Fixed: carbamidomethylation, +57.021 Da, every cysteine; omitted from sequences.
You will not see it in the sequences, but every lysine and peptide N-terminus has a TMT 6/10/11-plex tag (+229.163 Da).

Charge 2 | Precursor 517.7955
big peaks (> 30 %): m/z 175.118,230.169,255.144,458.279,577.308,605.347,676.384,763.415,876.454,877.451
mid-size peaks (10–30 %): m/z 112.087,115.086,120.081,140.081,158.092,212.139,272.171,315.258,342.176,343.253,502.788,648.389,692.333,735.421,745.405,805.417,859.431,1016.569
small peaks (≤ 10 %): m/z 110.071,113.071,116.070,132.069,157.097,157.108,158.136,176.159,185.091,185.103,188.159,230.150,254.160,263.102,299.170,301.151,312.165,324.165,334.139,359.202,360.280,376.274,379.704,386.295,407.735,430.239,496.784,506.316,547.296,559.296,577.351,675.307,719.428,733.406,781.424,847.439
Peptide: LDFASPR
Probability: 0.99
Not ruled out: none found
Calculated mass: 1033.5759 Da
Matched intensity: 67%
Backbone bonds with an ion: 6 of 6
Protein: Serine/arginine-rich splicing factor 2 (NEMVEDRAFT_v1g244349, A7SCR4)
Taxon: Nematostella vectensis
Measured neutral mass: 1033.576 Da
Fragment ions: 112.087 is immonium R-NH3 | 120.081 is immonium F | 157.097 is int. SP-CO | 157.108 is y1-H2O | 158.092 is y1-NH3 | 175.118 is y1 | 185.091 is int. SP | 230.169 is cleaved tag | 254.160 is y2-H2O | 255.144 is y2-NH3 | 263.102 is int. DF | 272.171 is y2 | 315.258 is a1 | 334.139 is int. DFA | 342.176 is y3-NH3 | 343.253 is b1 | 359.202 is y3 | 430.239 is y4 | 458.279 is b2 | 559.296 is y5-H2O | 577.308 is y5 | 577.351 is a3 | 605.347 is b3 | 648.389 is a4 | 675.307 is y6-NH3 | 676.384 is b4 | 692.333 is y6 | 735.421 is a5 | 745.405 is b5-H2O | 763.415 is b5

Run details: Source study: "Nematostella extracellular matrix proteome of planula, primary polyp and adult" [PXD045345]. This one is from Nematostella vectensis. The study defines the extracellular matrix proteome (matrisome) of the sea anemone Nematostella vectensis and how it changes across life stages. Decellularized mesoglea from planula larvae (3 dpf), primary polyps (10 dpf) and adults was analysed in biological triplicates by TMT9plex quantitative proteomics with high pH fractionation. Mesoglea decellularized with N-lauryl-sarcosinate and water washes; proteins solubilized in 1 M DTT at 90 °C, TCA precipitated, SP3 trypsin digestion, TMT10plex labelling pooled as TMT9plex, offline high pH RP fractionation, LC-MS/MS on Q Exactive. Digestion enzyme: trypsin. Mass spectrometer: Q Exactive.